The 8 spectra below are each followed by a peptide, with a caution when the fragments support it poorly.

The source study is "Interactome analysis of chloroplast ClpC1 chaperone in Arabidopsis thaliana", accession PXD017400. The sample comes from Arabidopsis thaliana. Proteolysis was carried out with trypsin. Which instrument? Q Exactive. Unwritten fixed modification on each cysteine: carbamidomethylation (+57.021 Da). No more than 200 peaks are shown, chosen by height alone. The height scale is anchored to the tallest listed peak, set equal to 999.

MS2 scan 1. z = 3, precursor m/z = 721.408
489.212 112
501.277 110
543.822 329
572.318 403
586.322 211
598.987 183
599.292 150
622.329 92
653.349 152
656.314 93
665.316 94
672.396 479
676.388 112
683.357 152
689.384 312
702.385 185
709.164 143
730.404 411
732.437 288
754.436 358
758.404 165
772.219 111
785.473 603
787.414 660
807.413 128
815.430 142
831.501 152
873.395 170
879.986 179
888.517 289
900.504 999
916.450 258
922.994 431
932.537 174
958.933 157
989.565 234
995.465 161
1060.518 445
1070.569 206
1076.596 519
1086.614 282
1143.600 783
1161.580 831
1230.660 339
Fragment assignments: 501.277 (b9-H2O 2+); 543.822 (y11 2+); 572.318 (y12 2+); 672.396 (b6); 689.384 (y14 2+); 732.437 (y7); 785.473 (b7); 831.501 (y8); 888.517 (y9); 932.537 (b8); 989.565 (y10); 1076.596 (b10); 1086.614 (y11); 1230.660 (y13)
First choice: RPIASFIFSGPTGVGKSELAK
ID confidence: fairly high
Intensity explained: 35%
Termini: one end was not made by the enzyme
Order taken from the database: R1-F6, G15-K21

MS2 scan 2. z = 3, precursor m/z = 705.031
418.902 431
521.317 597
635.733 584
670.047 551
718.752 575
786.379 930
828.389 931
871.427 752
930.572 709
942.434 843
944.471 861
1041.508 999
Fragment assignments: 786.379 (b13 2+); 828.389 (b7); 871.427 (y15-NH3 2+); 942.434 (b8); 944.471 (y8); 1041.508 (b9)
First choice: VVRDENN(+0.98)NVKLECPAINK
ID confidence: medium
Not ruled out: VVRDEN(+0.98)NNVKLECPAINK - very low
Same sequence; the site is what is uncertain.

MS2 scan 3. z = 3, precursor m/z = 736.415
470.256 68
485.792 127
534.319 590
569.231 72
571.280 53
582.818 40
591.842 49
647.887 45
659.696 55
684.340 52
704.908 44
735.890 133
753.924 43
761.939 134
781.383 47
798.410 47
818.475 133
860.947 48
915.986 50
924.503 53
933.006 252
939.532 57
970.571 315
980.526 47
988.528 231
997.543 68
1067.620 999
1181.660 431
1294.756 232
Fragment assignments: 485.792 (y8 2+); 534.319 (y9 2+); 582.818 (y10-NH3 2+); 647.887 (y11 2+); 761.939 (y13 2+); 781.383 (b7-NH3); 798.410 (b7); 818.475 (y14 2+); 924.503 (y16-NH3 2+); 933.006 (y16 2+); 970.571 (y8); 988.528 (y17-NH3 2+); 1067.620 (y9); 1181.660 (y10); 1294.756 (y11)
First choice: VLQNDIDLLNPPAELEKRK picked at isotope +2
ID confidence: medium
Not ruled out: VLQ(+0.98)NDIDLLNPPAELEKRK picked at isotope +1 - very low
Either deamidation, or the instrument picked a heavier isotope.

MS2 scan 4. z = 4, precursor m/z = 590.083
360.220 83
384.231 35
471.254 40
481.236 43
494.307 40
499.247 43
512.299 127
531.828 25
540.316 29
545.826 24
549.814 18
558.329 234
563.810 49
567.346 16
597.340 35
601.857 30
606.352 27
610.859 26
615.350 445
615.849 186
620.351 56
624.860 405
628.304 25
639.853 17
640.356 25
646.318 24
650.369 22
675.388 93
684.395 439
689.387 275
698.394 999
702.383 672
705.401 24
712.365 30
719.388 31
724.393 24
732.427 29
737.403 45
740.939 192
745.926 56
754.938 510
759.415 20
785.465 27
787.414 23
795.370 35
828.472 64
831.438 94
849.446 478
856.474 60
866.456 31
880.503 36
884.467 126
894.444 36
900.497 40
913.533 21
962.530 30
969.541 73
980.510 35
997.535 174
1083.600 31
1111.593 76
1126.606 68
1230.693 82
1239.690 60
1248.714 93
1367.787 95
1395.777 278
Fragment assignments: 494.307 (b5-H2O); 540.316 (y6-H2O); 545.826 (b10 2+); 558.329 (y6); 597.340 (y7-H2O); 615.350 (y7); 624.860 (b12 2+); 650.369 (internal PN(+0.98)RPIA); 689.387 (b13-H2O 2+); 698.394 (b13 2+); 702.383 (y8); 745.926 (b14-H2O 2+); 754.938 (b14 2+); 828.472 (b15 2+); 831.438 (y9-H2O); 849.446 (y9); 866.456 (y17-NH3 2+); 880.503 (b8); 900.497 (b17 2+); 962.530 (y10); 1230.693 (b12-H2O); 1248.714 (b12); 1367.787 (a13); 1395.777 (b13)
First choice: VGLKNPN(+0.98)RPIASFIFSGPTGVGK
ID confidence: medium
Not ruled out: VGLKN(+0.98)PNRPIASFIFSGPTGVGK - very low
Same sequence; the site is what is uncertain.

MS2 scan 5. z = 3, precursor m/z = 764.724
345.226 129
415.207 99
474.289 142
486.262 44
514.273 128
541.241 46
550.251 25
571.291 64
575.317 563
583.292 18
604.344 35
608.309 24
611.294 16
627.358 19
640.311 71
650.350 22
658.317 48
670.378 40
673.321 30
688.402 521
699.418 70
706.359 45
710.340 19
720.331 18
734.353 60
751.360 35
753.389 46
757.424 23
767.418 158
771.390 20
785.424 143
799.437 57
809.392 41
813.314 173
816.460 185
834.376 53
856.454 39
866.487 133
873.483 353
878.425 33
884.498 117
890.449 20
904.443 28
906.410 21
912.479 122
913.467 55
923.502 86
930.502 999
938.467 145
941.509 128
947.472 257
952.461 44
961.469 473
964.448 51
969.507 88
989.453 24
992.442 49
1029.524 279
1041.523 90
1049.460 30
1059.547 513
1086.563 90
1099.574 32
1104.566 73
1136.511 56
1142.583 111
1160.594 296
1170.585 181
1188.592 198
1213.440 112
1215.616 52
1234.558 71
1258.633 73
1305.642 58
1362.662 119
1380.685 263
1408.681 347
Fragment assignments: 345.226 (y3); 571.291 (internal PPGYVG); 575.317 (y5); 604.344 (b7-H2O); 688.402 (y6); 757.424 (a8); 767.418 (b8-H2O); 785.424 (b8); 799.437 (y7-NH3); 816.460 (y7); 856.454 (y8-NH3); 866.487 (b9-H2O); 873.483 (y8); 884.498 (b9); 904.443 (y17-NH3 2+); 913.467 (y9-NH3); 923.502 (b10-H2O); 930.502 (y9); 941.509 (b10); 952.461 (y18-H2O 2+); 961.469 (y18 2+); 1041.523 (y10-H2O); 1059.547 (y10); 1086.563 (b11-H2O); 1104.566 (b11); 1170.585 (y11-H2O); 1188.592 (y11); 1215.616 (b12-H2O); 1362.662 (b13); 1408.681 (y13)
First choice: LIGSPPGYVGYT(+27.99)EGGQLTEAVR
ID confidence: fairly high
Intensity explained: 63%
Order taken from the database: L1-S4, P5-Y8, T18-E19, A20-R22

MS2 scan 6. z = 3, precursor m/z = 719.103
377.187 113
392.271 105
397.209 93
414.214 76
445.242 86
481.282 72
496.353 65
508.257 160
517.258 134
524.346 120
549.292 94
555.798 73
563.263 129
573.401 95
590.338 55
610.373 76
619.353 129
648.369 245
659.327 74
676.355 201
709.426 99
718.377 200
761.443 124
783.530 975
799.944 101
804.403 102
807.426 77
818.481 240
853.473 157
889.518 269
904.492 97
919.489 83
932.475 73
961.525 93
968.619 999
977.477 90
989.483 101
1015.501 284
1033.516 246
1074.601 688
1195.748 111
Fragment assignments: 392.271 (y7 2+); 524.346 (internal PLSLL); 573.401 (y5); 648.369 (b6); 783.530 (y7); 818.481 (b8); 889.518 (b9); 968.619 (y9); 1074.601 (b12); 1195.748 (y12)
First choice: SYKVAVLGAAGGIGQPLSLLIK
ID confidence: fairly high
Intensity explained: 52%
Termini: one end was not made by the enzyme
Order taken from the database: S1-V6, L7-G8, G14-Q15, P16-L17, S18-K22

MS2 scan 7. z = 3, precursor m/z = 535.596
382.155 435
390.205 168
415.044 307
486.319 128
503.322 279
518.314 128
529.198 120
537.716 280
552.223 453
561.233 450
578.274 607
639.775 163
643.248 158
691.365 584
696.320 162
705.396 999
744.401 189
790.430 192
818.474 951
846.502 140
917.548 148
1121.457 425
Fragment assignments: 390.205 (y3); 529.198 (y4); 552.223 (y9-H2O 2+); 561.233 (y9 2+); 643.248 (y5); 1121.457 (y9)
First choice: AVITVPAYFNDSQR plus an aluminium ion in place of three protons (+23.958 Da), site not determined
ID confidence: low

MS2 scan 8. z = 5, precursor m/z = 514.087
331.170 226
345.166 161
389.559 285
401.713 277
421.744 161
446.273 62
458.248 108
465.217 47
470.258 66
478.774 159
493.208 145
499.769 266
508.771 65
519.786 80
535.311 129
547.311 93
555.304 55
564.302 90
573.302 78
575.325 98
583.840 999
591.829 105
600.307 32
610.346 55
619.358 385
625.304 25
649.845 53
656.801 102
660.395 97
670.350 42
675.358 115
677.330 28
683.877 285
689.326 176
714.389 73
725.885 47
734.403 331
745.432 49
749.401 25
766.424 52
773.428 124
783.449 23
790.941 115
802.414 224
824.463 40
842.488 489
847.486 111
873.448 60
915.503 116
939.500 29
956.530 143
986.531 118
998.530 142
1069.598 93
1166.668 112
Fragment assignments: 389.559 (y10 3+); 421.744 (y7 2+); 470.258 (y8-NH3 2+); 478.774 (y8 2+); 493.208 (internal PEEH); 535.311 (y9 2+); 575.325 (y10-NH3 2+); 583.840 (y10 2+); 591.829 (b11-H2O 2+); 600.307 (y5-NH3); 610.346 (y11-H2O 2+); 619.358 (y11 2+); 675.358 (y12-NH3 2+); 677.330 (b6); 683.877 (y12 2+); 689.326 (internal PEEHPV); 725.885 (y13-NH3 2+); 734.403 (y13 2+); 745.432 (y6); 749.401 (b14 2+); 790.941 (y14 2+); 842.488 (y7); 847.486 (y15 2+); 873.448 (b8); 939.500 (y8-NH3); 956.530 (y8); 986.531 (b9); 1166.668 (y10)
First choice: IAPEEHPVLLTEAPLNPKANREK
ID confidence: fairly high
Intensity explained: 63%
Order taken from the database: I1-H6, P7-V8, K18-K23